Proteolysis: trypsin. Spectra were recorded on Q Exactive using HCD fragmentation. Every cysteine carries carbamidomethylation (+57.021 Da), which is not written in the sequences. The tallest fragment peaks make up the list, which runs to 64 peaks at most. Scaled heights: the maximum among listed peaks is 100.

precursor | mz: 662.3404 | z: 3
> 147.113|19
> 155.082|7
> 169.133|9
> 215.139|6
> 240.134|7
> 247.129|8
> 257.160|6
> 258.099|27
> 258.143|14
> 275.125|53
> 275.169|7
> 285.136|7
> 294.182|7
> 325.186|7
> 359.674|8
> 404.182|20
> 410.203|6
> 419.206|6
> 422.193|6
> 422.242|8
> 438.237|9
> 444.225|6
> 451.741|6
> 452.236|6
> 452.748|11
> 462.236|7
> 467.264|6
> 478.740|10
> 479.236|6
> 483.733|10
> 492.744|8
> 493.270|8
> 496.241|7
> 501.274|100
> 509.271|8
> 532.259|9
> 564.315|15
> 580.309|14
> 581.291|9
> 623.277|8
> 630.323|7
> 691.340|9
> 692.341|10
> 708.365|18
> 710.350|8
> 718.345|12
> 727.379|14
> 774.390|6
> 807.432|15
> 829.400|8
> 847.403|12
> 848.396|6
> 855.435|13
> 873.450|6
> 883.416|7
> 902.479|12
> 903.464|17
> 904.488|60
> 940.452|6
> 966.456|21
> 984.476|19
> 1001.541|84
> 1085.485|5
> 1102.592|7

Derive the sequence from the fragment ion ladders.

The precursor ion at m/z 662.3404 carries charge 3+, so its neutral mass is 1983.999 Da.

The y series is read from the C-terminus and starts from water plus a proton (19.018):
y1 147.113: +128.095 = K
y2 275.169: +128.056 = Q
y3 438.237: +163.068 = Y
y4 509.271: +71.034 = A
y5 580.309: +71.038 = A
y6 708.365: +128.056 = Q
y7 807.432: +99.067 = V
y8 904.488: +97.056 = P
y9 1001.541: +97.053 = P
y10 1102.592: +101.051 = T
MH+ exceeds the last y ion by 882.41, corresponding to a gap, left open

The b series goes from the N-terminus, and its starting value is a proton (1.007):
b2 275.125: +274.118 = possibly H + H
b3 422.193: +147.068 = F
b? 883.416: +461.223 = a gap, left open
b? 984.476: +101.060 = T

Combined: [gap 274.118]F[gap 461.223]TPPVQAAYQK. These steps give only the mass of each gap.

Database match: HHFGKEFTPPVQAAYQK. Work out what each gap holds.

274.118: HH, 274.118 by calculation
461.223: GKEF, 461.227 by calculation
Its calculated mass is 1983.996 Da, and the precursor gives 1983.999.

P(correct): 99%
Fragment ions:
ion	m/z
y1	147.113
y2	275.169
y3	438.237
y4	509.271
y5	580.309
y6	708.365
y7	807.432
y8	904.488
y8^2	452.748
y9	1001.541
y9^2	501.274
y10	1102.592
b2	275.125
b3	422.193
b7	883.416
b8	984.476
b8^2	492.744
b14^2	774.390
y2-H2O	257.160
y2-NH3	258.143
y6-NH3	691.340
b3-H2O	404.182
b6-H2O	718.345
b6-H2O^2	359.674
b8-H2O	966.456
b8-H2O^2	483.733
b9-H2O^2	532.259
b11-H2O^2	630.323
b15-NH3^2	847.403
a2	247.129
HF internal	285.136
PPV internal	294.182
PVQ internal	325.186
PPVQ internal	422.242
FGKE internal	462.236
PVQAA internal	467.264
PPVQAA internal	564.315